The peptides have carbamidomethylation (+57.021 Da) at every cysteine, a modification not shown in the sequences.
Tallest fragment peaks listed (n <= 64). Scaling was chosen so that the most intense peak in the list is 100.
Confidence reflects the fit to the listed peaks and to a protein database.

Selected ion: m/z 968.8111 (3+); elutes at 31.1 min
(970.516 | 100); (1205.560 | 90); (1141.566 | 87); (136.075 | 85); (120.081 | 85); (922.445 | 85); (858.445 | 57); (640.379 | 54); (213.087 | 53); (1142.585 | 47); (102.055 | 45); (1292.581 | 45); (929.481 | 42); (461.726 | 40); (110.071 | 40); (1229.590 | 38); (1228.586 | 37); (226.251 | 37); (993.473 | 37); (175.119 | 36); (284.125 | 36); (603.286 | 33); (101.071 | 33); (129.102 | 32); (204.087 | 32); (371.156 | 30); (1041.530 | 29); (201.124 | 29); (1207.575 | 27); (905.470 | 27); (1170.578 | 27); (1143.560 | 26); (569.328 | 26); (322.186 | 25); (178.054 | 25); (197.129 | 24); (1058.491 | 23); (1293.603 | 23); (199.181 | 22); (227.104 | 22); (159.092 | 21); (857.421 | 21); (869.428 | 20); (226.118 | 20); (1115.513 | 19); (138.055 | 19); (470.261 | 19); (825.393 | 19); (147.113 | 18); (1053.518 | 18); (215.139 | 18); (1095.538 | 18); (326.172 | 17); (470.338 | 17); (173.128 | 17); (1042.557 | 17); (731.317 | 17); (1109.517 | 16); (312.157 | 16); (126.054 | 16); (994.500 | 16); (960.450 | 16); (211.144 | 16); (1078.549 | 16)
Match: LLQDVCAGLAEELSLSPDAPGGM[+15.9949]IEFR
Reliability: 0.99
Lower-ranked matches: none found
PTMs: oxidation on M23 | Calculated mass: 2903.4045 Da | Share of listed intensity explained: 57% | Observed mass: 2903.411 Da
Matched peaks: 175.119 (y1) | 322.186 (y2) | 226.118 (y3^2) | 825.393 (y7) | 922.445 (y8) | 461.726 (y8^2) | 993.473 (y9) | 1205.560 (y11) | 603.286 (y11^2) | 1292.581 (y12) | 470.261 (b4) | 569.328 (b5) | 857.421 (b8) | 970.516 (b9) | 1041.530 (b10) | 1170.578 (b11) | 858.445 (y8-64) | 929.481 (y9-64) | 1141.566 (y11-64) | 1228.586 (y12-64) | 199.181 (a2) | 1142.585 (a11) | 284.125 (internal-PDA) | 371.156 (internal-SPDA) | 101.071 (immonium Q) | 102.055 (immonium E) | 120.081 (immonium F) | 1229.590 (y12-64 iso1)

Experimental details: Enzyme used for proteolysis: trypsin. What were the spectra measured on? Orbitrap Exploris 480.